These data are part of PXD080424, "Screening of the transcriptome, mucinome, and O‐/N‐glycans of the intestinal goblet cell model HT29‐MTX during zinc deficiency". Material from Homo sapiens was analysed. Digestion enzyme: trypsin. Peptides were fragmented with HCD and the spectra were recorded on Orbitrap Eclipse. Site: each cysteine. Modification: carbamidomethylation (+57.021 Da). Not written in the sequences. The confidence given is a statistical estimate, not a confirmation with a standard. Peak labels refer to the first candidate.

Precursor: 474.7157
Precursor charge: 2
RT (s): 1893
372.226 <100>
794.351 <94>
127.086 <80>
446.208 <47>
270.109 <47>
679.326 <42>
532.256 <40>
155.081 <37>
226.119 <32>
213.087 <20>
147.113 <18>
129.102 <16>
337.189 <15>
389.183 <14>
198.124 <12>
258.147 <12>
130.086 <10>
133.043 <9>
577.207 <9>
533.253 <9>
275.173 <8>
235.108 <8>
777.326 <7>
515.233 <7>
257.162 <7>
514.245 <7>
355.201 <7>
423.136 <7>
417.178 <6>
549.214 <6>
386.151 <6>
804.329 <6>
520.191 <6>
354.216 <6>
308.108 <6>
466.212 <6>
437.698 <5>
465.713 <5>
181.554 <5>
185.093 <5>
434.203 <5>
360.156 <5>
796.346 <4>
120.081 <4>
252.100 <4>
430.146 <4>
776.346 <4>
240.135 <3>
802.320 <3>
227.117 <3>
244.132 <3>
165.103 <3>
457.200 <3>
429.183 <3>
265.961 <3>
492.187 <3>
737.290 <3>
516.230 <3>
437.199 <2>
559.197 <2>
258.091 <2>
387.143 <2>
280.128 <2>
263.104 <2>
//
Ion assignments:
* 147.113 = y1 +K
* 275.173 = y2 +Q
* 372.226 = y3 +P
* 532.256 = y4 +C
* 679.326 = y5 +F
* 794.351 = y6 +D
* 446.208 = y7^2 +P
* 155.081 = b2 +GP
* 270.109 = b3 +D
* 417.178 = b4 +F
* 577.207 = b5 +C
* 802.320 = b7 +PQ
* 129.102 = y1-18
* 130.086 = y1-17
* 257.162 = y2-18
* 258.147 = y2-17
* 354.216 = y3-18
* 355.201 = y3-17
* 514.245 = y4-18
* 515.233 = y4-17
* 776.346 = y6-18
* 777.326 = y6-17
* 437.199 = y7-18^2
* 437.698 = y7-17^2
* 252.100 = b3-18
* 559.197 = b5-18
* 127.086 = a2
* 389.183 = a4
* 549.214 = a5
* 465.713 = precursor-18^2
* 185.093 = int(PD-28)
* 198.124 = int(PQ-28)
* 213.087 = int(PD)
* 226.119 = int(PQ)
* 235.108 = int(DF-28)
* 258.091 = int(CP)
* 263.104 = int(DF)
* 308.108 = int(FC)
* 360.156 = int(PDF)
* 386.151 = int(CPQ)
* 423.136 = int(DFC)
* 520.191 = int(PDFC)
* 120.081 = immonium F
* 133.043 = immonium C(cam)
* 466.212 = precursor-18^2 isotope
Potential peptides:
  GPDFCPQK, probability 0.99
Modified residues: only the fixed ones | Chemical formula: C41H61N11O13S | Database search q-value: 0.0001